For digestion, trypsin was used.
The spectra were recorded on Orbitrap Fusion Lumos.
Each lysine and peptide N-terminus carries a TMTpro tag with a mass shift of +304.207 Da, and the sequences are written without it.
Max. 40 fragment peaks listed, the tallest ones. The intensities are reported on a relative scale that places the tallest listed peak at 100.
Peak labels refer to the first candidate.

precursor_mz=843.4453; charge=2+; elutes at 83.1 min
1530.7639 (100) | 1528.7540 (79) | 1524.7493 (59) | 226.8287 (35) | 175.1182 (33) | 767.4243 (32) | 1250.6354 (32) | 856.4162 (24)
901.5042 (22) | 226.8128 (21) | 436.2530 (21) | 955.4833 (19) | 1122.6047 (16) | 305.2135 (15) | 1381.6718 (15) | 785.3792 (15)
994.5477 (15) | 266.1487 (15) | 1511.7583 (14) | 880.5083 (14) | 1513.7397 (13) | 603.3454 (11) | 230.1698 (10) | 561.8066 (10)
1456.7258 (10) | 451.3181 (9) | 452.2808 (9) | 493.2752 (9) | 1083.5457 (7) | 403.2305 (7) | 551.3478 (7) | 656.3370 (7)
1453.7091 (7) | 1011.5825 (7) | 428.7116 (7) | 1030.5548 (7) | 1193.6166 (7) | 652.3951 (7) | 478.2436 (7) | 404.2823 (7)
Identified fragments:
  175.12 y1
  403.23 y3
  603.35 y5
  901.50 y8
  1030.55 y9
  1193.62 y10
  1250.64 y11
  436.25 b1
  493.28 b2
  656.34 b3
  785.38 b4
  856.42 b5
  955.48 b6
  1083.55 b7
  1511.76 b11
  305.21 tag ion
Sequences that fit:
#1 MGYEAVQSLLDR (very strong)
Mods: only the fixed ones
Molecular formula: C67[13C]7H121N17[15N]2O23S
Monoisotopic mass: 1684.8779 Da
Cleavages seen: 9 of 11
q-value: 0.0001
Precursor neutral mass: 1684.876 Da